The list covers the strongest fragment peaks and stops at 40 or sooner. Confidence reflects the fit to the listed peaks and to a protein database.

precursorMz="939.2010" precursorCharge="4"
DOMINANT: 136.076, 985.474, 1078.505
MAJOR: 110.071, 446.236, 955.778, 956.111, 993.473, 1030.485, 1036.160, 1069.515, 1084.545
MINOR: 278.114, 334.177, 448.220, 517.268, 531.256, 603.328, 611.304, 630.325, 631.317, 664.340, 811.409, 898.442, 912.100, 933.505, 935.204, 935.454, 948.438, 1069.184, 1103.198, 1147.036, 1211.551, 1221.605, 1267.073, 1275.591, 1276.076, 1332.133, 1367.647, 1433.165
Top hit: LGYNTVQLMAIQEHPYYGSFGYHVSSFFAPSSR, 99%
Chemical formula: C174H245N43O49S
Calculated mass: 3752.7722 Da
Matched intensity: 85%
Protein: 1,4-alpha-glucan branching enzyme (Amuc_1751, B2UML3)
Position in protein: 206-238
Organism: Akkermansia muciniphila
Observed mass: 3752.775 Da
Order not shown by the fragments: L1-Y3, P15-Y16, Y17-Y22, P30-R33
Matched peaks: 446.236 = y4; 517.268 = y5 +A; 664.340 = y6 +F; 811.409 = y7 +F; 898.442 = y8 +S; 985.474 = y9 +S; 1084.545 = y10 +V; 1221.605 = y11 +H; 611.304 = y11(2+); 948.438 = y17(2+); 1078.505 = y19(2+) +PY; 1147.036 = y20(2+) +H; 1211.551 = y21(2+) +E; 1275.591 = y22(2+) +Q; 1332.133 = y23(2+) +I; 1367.647 = y24(2+) +A; 912.100 = y24(3+); 1433.165 = y25(2+) +M; 955.778 = y25(3+); 993.473 = y26(3+) +L; 1036.160 = y27(3+) +Q; 1069.184 = y28(3+) +V; 334.177 = b3 +LGY; 448.220 = b4 +N; 531.256 = b5-H2O; 630.325 = b6-H2O; 631.317 = b6-NH3; 278.114 = internal YN; 110.071 = Imm-H; 136.076 = Imm-Y; 956.111 = y25(3+)+i; 1069.515 = y28(3+)+i

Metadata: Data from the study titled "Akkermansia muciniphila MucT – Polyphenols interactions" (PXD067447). The sample originates from Akkermansia muciniphila ATCC BAA-835. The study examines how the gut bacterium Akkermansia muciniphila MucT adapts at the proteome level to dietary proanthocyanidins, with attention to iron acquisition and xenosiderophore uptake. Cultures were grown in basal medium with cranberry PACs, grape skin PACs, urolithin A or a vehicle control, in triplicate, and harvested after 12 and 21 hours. The sample was digested using trypsin. Acquired on Orbitrap Exploris 480 with HCD.